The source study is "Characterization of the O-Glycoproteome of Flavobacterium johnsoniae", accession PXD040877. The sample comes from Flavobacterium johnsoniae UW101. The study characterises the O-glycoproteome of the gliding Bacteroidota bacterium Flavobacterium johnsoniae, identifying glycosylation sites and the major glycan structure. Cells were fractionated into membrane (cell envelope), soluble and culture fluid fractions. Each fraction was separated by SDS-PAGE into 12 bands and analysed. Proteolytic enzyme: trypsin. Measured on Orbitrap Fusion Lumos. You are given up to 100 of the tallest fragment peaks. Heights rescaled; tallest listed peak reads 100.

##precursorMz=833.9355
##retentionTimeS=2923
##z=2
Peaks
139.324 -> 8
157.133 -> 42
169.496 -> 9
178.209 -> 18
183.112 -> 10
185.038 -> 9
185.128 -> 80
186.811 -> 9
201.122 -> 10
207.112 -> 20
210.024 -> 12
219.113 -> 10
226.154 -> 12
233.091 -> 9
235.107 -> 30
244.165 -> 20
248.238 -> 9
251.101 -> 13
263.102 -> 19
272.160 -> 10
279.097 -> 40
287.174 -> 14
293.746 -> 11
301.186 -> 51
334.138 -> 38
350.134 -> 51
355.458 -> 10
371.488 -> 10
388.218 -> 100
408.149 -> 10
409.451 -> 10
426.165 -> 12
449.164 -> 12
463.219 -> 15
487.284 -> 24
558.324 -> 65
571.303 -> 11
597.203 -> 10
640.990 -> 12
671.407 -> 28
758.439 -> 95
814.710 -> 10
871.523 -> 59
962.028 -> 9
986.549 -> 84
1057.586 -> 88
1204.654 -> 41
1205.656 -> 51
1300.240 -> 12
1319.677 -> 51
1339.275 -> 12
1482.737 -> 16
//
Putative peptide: IAYDFADISIAVSGPK
Conf.: 0.99
Runners-up: -
Formula: C77H119N17O24; Intensity explained: 84%; Bonds covered: 13 of 15; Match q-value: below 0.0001; Protein match: Dihydrolipoyllysine-residue succinyltransferase component of 2-oxoglutarate dehydrogenase complex (Fjoh_1255, A5FKI1); Taxon: Flavobacterium johnsoniae; Order not fixed by the main ion series: I1-A2, P15-K16
Matched peaks: {"388.218": "y4", "758.439": "y8", "1057.586": "y11", "986.549": "y10", "185.128": "b2", "558.324": "y6", "871.523": "y9", "301.186": "y3", "1205.656": "y12+i", "1319.677": "y13", "350.134": "int AYD", "157.133": "a2", "1204.654": "y12", "279.097": "int YD", "334.138": "int DFA", "235.107": "int AY", "671.407": "y7", "487.284": "y5", "207.112": "int AY-CO", "244.165": "y2", "263.102": "int DF", "1482.737": "y14", "463.219": "b4", "251.101": "int YD-CO", "426.165": "int YDF", "449.164": "int DFAD", "226.154": "y2-H2O", "272.160": "int SIA", "201.122": "int IS", "219.113": "int FA", "183.112": "int IS-H2O"}